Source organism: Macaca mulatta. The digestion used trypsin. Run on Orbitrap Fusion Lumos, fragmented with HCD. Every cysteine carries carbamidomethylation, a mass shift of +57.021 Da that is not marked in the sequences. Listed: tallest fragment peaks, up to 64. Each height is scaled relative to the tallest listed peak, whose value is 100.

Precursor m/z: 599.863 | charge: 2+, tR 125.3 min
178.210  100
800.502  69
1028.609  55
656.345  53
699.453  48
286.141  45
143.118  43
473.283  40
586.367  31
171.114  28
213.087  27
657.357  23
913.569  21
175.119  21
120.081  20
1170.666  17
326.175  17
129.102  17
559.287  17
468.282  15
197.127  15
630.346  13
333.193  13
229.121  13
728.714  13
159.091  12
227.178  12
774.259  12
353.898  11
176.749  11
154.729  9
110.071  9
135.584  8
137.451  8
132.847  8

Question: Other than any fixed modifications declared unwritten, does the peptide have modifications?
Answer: No, there is none to report.

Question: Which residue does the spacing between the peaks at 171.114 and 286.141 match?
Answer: Delta = 115.027; match: aspartate (D) (residue mass 115.027).

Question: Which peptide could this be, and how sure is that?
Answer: AVDLTLLANLR
Estimated probability: 0.99

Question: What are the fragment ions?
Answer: 800.502 -> y7, 1028.609 -> y9, 699.453 -> y6, 286.141 -> b3, 143.118 -> a2, 473.283 -> y4, 586.367 -> y5, 171.114 -> b2, 175.119 -> y1, 227.178 -> internal-LL

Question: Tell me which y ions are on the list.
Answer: y1, y4, y5, y6, y7 and y9.

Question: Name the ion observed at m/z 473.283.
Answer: The signal at m/z 473.283 corresponds to y4, namely the last 4 residues (ANLR), charge 1+.

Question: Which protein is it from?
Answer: Tyrosine-protein kinase receptor Tie-1 (TIE1, G7MGE5), residues 22 to 32.

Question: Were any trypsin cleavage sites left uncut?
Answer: None were missed.